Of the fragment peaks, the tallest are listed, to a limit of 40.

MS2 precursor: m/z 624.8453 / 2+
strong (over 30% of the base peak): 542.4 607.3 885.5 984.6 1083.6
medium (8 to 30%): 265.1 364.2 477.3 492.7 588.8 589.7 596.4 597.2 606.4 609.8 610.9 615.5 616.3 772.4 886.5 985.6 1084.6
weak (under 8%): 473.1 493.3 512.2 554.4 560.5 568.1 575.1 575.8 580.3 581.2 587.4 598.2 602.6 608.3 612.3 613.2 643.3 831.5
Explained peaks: y2 (265.1), y3 (364.2), y4 (477.3), y5 (606.4), b7 (643.3), b8 (772.4), b9 (885.5), b10 (984.6), b11 (1083.6), b6-H2O (554.4), b9 isotope (886.5), b10 isotope (985.6), b11 isotope (1084.6)
Peptide call: LGSNSLAELVVF - 0.90
Modifications: none; Chemical formula: C57H93N13O18; Calculated monoisotopic mass: 1247.6762 Da; Mass error: -0.1 ppm; Cleavages seen: 5 of 11; Observed mass: 1247.676 Da; Peptide ends: one end was not made by the enzyme

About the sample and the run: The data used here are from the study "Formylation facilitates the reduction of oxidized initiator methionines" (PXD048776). The sample under study is from Escherichia coli. Sample details: method: C18 nanoLC, Orbitrap Fusion Lumos, positive mode, DDA CID. Proteolytic enzyme: trypsin. Frag. method: CID. The fragment scans are low resolution (about ±0.5 m/z).